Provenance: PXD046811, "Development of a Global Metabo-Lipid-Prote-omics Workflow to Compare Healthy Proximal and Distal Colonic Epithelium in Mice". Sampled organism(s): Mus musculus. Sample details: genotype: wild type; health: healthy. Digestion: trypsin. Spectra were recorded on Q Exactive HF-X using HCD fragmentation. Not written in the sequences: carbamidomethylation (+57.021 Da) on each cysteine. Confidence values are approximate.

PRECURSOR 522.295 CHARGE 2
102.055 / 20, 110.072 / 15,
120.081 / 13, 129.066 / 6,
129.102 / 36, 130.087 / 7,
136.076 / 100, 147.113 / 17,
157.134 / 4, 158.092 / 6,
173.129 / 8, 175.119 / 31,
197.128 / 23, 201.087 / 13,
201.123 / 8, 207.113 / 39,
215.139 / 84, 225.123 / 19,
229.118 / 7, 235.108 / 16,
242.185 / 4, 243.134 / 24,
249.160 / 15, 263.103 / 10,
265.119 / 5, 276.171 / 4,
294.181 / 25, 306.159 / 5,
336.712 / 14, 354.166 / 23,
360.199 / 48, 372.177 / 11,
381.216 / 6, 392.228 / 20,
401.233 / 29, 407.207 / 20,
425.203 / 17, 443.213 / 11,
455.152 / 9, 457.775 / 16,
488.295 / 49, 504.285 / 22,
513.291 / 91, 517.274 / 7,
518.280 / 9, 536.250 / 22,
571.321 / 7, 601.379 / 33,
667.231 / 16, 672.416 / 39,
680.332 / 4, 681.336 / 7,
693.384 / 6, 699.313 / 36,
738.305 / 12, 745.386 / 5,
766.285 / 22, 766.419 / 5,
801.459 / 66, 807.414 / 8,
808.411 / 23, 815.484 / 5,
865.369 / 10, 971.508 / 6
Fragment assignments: {"y(1) +R": 175.119, "y(3) +GQ": 360.199, "y(4) +K": 488.295, "y(5) +L": 601.379, "y(6) +A": 672.416, "y(6)^2+": 336.712, "y(7) +E": 801.459, "y(7)^2+": 401.233, "y(8)^2+ +I": 457.775, "b(2) +EI": 243.134, "b(3) +E": 372.177, "b(4) +A": 443.213, "y(1)-NH3": 158.092, "y(7)-H2O^2+": 392.228, "b(2)-H2O": 225.123, "b(3)-H2O": 354.166, "b(4)-H2O": 425.203, "a(1)": 102.055, "a(2)": 215.139, "p-H2O^2+": 513.291, "int. EA": 201.087, "int. LK": 242.185}
Proposed sequence: EIEALKGQR [high, 99%]
Monoisotopic mass: 1042.5771 Da; Matched intensity: 52%; Bond coverage: 7 of 8; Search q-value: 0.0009; Species: Mus musculus; Specificity: one end was not made by the enzyme